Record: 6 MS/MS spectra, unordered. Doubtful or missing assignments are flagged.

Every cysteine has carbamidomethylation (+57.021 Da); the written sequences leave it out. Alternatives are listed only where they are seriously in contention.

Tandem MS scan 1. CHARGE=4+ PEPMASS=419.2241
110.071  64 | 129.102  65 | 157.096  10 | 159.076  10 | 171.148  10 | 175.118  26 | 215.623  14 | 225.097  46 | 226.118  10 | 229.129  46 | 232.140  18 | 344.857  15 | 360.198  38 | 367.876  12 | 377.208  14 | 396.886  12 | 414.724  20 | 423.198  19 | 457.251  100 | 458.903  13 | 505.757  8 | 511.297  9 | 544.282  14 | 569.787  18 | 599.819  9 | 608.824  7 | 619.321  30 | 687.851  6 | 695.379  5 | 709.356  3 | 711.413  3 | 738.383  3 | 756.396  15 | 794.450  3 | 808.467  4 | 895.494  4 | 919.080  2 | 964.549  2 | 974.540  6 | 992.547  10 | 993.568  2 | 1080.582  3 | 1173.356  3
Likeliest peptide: HSPTVKREPPSPQGR selected as M+1, probability 90%
Protein: MAP kinase-activating death domain protein (MADD, Q8WXG6)
Peak labels: 457.251 (y_4); 110.071 (imm H); 225.097 (b_2); 229.129 (y_4^2); 360.198 (y_3); 175.118 (y_1); 414.724 (p-NH3^4); 423.198 (b_4); 232.140 (y_2); 344.857 (b_9^3); 377.208 (b_10^3); 544.282 (y_5); 226.118 (internal-PQ); 599.819 (b_11-H2O^2); 511.297 (internal-KREP); 608.824 (b_11^2); 711.413 (internal-PTVKRE); 738.383 (y_7)

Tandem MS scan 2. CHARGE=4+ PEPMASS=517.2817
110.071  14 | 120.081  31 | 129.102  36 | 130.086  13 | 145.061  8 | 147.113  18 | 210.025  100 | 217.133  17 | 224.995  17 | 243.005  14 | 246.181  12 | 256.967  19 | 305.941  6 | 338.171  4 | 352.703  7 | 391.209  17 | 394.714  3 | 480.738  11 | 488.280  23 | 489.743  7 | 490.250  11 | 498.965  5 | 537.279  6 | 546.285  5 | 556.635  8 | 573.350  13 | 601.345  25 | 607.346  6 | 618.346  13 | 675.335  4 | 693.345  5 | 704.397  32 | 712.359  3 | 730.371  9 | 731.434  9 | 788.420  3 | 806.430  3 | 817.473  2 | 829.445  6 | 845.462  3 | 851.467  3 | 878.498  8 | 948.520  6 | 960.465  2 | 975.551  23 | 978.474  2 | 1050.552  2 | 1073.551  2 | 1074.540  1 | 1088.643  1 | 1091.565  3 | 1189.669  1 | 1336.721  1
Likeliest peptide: N[+0.9840]GLLHGHFTLPFLKDEVK, probability 90%
Protein: Elongator complex protein 1 (ELP1, O95163)
Peak labels: 129.102 (y_1-H2O); 120.081 (imm F); 488.280 (y_8^2); 975.551 (y_8); 147.113 (y_1); 110.071 (imm H); 618.346 (y_5); 130.086 (y_1-NH3); 246.181 (y_2); 490.250 (y_4); 480.738 (b_9-H2O^2); 731.434 (y_6); 556.635 (y_14^3); 878.498 (y_7); 145.061 (a_2); 489.743 (b_9^2); 537.279 (b_10-H2O^2); 546.285 (b_10^2); 1091.565 (b_10); 712.359 (b_7-H2O); 1073.551 (b_10-H2O); 960.465 (b_9-H2O); 978.474 (b_9); 1088.643 (y_9); 1074.540 (b_10-NH3)

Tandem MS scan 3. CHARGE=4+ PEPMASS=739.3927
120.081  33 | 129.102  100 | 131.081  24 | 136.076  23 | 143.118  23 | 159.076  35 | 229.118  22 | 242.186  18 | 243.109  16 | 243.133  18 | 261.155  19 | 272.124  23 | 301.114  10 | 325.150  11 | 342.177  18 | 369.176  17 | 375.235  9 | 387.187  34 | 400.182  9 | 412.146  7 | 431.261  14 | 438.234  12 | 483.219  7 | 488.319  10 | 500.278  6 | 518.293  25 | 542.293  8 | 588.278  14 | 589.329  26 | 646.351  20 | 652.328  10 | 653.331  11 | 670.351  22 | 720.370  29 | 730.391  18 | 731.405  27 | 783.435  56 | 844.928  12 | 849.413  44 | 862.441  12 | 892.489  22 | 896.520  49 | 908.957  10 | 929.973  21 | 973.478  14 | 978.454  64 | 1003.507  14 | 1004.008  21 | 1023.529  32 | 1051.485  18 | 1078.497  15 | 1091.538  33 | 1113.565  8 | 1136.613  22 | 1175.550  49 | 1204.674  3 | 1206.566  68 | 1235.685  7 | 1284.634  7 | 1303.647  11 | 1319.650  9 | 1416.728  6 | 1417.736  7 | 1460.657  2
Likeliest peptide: GIDKQGALLLEQ[+0.9840]DGIIKPWM[+15.9949]GGEISLR, probability 40% or GIDKQGALLLEQ[+0.9840]DGIIKPW[+15.9949]MGGEISLR, probability 35%
Peak labels, taking the likeliest candidate: 783.435 (b_8); 896.520 (b_9); 720.370 (b_14^2); 731.405 (y_7); 143.118 (a_2); 670.351 (b_7); 973.478 (y_17^2); 653.331 (b_7-NH3); 488.319 (y_4); 908.957 (y_16^2); 375.235 (y_3); 542.293 (b_5)

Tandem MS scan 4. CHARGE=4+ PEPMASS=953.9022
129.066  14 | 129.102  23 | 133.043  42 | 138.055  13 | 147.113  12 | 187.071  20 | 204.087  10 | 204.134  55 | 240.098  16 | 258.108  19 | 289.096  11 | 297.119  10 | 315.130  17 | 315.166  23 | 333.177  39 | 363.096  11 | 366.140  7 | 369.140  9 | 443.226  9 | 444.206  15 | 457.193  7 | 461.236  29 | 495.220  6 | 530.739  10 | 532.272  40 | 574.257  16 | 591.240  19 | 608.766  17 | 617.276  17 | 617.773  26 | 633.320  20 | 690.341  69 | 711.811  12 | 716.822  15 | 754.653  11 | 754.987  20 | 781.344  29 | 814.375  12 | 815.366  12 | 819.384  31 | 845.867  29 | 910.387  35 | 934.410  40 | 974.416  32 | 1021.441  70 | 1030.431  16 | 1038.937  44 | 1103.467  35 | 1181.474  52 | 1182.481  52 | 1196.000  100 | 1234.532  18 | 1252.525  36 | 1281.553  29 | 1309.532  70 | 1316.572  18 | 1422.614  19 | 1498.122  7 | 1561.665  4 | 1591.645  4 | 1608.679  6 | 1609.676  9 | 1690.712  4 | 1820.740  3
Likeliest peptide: N[+0.9840]RKEGGGDSSASSPTEEEQEQGEIGACSDEGTAQEGK, probability 55%
Peak labels: 1196.000 (b_23^2); 1021.441 (y_10); 1309.532 (y_13); 690.341 (y_7); 204.134 (y_2); 1182.481 (y_22-NH3^2); 1181.474 (y_11); 1038.937 (b_20^2); 133.043 (imm C(cam)); 532.272 (y_5); 934.410 (y_9); 333.177 (y_3); 1252.525 (y_12); 910.387 (b_18^2); 974.416 (b_19^2); 819.384 (y_8); 781.344 (b_16^2); 461.236 (y_4); 845.867 (b_17^2); 617.773 (b_13^2); 315.166 (y_3-H2O); 129.102 (y_1-H2O); 754.987 (b_22^3 iso1); 633.320 (y_6); 187.071 (internal-EG); 1422.614 (y_14); 258.108 (internal-EQ); 591.240 (y_11^2); 1234.532 (b_13); 1316.572 (b_26^2); 315.130 (internal-EQG); 608.766 (b_13-H2O^2); 240.098 (internal-EQ-H2O); 1030.431 (b_20-NH3^2); 574.257 (b_12^2); 716.822 (b_15^2); 444.206 (y_4-NH3); 129.066 (internal-GA); 147.113 (y_1); 711.811 (y_14^2); 815.366 (b_8); 754.653 (b_22^3); 289.096 (internal-GAC); 363.096 (internal-CSD); 530.739 (b_11^2); 297.119 (internal-EQG-H2O); 1609.676 (y_16 iso1); 443.226 (y_4-H2O); 457.193 (internal-PTEE); 495.220 (b_10^2); 1608.679 (y_16); 1690.712 (b_17); 1591.645 (y_16-NH3); 1561.665 (b_16)

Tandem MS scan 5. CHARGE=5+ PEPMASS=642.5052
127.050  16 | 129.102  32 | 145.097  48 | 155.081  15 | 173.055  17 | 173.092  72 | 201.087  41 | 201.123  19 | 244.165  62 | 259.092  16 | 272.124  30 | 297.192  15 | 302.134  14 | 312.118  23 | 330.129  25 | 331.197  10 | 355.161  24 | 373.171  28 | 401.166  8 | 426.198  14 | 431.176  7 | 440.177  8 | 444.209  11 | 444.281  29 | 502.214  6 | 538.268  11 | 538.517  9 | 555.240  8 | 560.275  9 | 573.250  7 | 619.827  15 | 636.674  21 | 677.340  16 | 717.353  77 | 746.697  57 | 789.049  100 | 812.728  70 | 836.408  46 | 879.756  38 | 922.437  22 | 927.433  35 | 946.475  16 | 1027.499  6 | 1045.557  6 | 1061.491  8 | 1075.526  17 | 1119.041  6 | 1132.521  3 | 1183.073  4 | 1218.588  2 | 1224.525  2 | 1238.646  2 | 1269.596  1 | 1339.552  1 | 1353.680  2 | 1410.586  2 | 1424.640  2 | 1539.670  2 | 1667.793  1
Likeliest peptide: GDVTAEEAAGASPAKANGQEN[+0.9840]GHVKSNGDLSPK selected as M+1, probability 70% or GDVTAEEAAGASPAKANGQENGHVKSN[+0.9840]GDLSPK selected as M+1, probability 20%
Protein: MARCKS-related protein (MARCKSL1, P49006)
Peak labels, taking the likeliest candidate: 244.165 (y_2); 129.102 (y_1-H2O); 272.124 (b_3); 444.281 (y_4); 373.171 (b_4); 330.129 (internal-AEE); 355.161 (b_4-H2O); 312.118 (internal-AEE-H2O); 173.055 (b_2); 677.340 (y_13^2); 619.827 (y_12^2); 297.192 (internal-PAK); 426.198 (b_5-H2O); 302.134 (internal-TAE); 444.209 (b_5); 331.197 (y_3); 401.166 (internal-AEEA); 555.240 (b_6-H2O); 431.176 (internal-TAEE); 573.250 (b_6); 1238.646 (y_12); 1353.680 (y_13); 1667.793 (y_16)

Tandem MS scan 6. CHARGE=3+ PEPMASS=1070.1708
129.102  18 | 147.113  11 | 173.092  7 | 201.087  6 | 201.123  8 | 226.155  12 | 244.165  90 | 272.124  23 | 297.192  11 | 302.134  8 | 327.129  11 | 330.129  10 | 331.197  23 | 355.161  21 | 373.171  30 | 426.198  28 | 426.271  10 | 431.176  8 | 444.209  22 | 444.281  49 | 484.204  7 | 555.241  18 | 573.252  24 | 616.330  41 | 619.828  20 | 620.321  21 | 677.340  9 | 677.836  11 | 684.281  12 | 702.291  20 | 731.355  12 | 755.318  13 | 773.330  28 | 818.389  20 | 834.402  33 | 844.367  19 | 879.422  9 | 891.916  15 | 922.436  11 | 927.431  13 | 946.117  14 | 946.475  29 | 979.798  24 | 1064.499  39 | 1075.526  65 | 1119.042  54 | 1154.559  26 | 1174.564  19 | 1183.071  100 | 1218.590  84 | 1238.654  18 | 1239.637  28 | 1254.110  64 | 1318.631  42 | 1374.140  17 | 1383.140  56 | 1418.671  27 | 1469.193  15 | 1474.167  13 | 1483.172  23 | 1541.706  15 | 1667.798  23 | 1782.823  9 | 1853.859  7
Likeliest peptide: GDVTAEEAAGASPAKANGQENGHVKSN[+0.9840]GDLSPK selected as M+1, probability 90%
Protein: MARCKS-related protein (MARCKSL1, P49006)
Peak labels: 244.165 (y_2); 444.281 (y_4); 616.330 (y_6); 834.402 (y_16^2); 373.171 (b_4); 946.475 (y_9); 426.198 (b_5-H2O); 773.330 (b_8); 1239.637 (y_12); 573.252 (b_6); 331.197 (y_3); 1667.798 (y_16); 272.124 (b_3); 444.209 (b_5); 620.321 (y_12^2); 355.161 (b_4-H2O); 818.389 (y_8); 702.291 (b_7); 844.367 (b_9); 129.102 (y_1-H2O); 555.241 (b_6-H2O); 1374.140 (y_28-NH3^2); 1474.167 (b_31-NH3^2); 755.318 (b_8-H2O); 226.155 (y_2-H2O); 684.281 (b_7-H2O); 731.355 (y_7); 147.113 (y_1); 677.836 (y_13^2 iso1); 297.192 (internal-PAK); 426.271 (y_4-H2O); 330.129 (internal-AEE); 677.340 (y_13^2); 302.134 (internal-TAE); 201.123 (internal-VT); 431.176 (internal-TAEE); 173.092 (internal-TA); 201.087 (internal-AE)

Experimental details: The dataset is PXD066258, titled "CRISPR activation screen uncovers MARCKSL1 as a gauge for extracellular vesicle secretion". Species sampled: Homo sapiens. The study asks how cells balance plasma membrane budding and late endosome fusion in extracellular vesicle release, following up a CRISPRa screen that identified MARCKSL1 as a regulator of CD63 surface display. These runs are gel bands from TurboID proximity biotinylation pull-downs used to find MARCKSL1 interaction partners in human cells. The proteins were cleaved with trypsin. Fragmentation mode: HCD.